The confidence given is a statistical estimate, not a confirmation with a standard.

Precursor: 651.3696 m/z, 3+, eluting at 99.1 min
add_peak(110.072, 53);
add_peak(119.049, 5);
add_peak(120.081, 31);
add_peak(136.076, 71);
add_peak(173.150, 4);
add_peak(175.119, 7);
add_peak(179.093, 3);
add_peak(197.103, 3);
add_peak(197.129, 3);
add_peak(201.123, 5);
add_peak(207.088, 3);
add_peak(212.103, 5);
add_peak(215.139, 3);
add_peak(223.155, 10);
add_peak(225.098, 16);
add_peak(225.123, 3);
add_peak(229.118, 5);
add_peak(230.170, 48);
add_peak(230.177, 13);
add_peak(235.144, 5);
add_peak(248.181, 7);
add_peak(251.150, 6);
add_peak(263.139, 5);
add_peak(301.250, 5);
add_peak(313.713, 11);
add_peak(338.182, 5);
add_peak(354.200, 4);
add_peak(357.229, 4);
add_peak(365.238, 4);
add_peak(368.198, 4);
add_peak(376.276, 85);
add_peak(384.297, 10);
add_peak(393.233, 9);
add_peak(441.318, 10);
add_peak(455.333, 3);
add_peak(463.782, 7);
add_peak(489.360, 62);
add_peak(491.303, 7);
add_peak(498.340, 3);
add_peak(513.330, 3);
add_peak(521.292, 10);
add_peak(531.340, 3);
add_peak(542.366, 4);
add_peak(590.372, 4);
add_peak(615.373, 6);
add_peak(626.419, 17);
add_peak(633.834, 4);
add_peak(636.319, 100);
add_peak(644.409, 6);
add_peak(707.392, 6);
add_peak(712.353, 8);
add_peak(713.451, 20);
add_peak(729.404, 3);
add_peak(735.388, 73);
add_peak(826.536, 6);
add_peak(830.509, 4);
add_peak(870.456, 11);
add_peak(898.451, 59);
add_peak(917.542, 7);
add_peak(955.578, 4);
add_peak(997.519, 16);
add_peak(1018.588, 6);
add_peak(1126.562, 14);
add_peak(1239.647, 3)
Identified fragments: 376.276: y1 +K[TMT6plex]; 489.360: y2 +I; 626.419: y3 +H; 313.713: y3++; 713.451: y4 +S; 357.229: y4++; 826.536: y5 +L; 955.578: y6 +E; 393.233: b1 +[TMT6plex]-Y; 521.292: b2 +Q; 636.319: b3 +D; 735.388: b4 +V; 898.451: b5 +Y; 997.519: b6 +V; 1126.562: b7 +E; 1239.647: b8 +L; 365.238: a1; 707.392: a4; 870.456: a5; 197.103: int(SH-CO); 201.123: int(LS); 207.088: int(SH-H2O); 223.155: int(HI-CO); 225.098: int(SH); 229.118: int(VE); 235.144: int(VY-CO); 251.150: int(HI); 263.139: int(VY); 338.182: int(LSH); 110.072: immonium H; 136.076: immonium Y; 230.170: intact tag
Top candidate: [TMT6plex]-YQDVYVELSHIK[TMT6plex] (0.99)
Modifications: a TMT 6/10/11-plex tag on the N-terminus and a TMT 6/10/11-plex tag on K12 | Elemental formula: C85[13C]8H144N18[15N]2O25 | Calculated monoisotopic mass: 1951.0821 Da | Share of listed intensity explained: 79% | Bond coverage: 11 of 11 | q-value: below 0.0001 | Protein match: TRIO and F-actin-binding protein (TRIOBP, Q9H2D6) | Location: 2321-2332 | Taxon: Homo sapiens | Measured neutral mass: 1951.087 Da | Order taken from the database: none

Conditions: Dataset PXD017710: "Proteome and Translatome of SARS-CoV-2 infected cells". Sample species: Homo sapiens. Conditions of this sample: run type: fraction series; material: cells; fraction: 4. The enzyme used for digestion was trypsin. How were the spectra acquired? On Q Exactive HF, using HCD.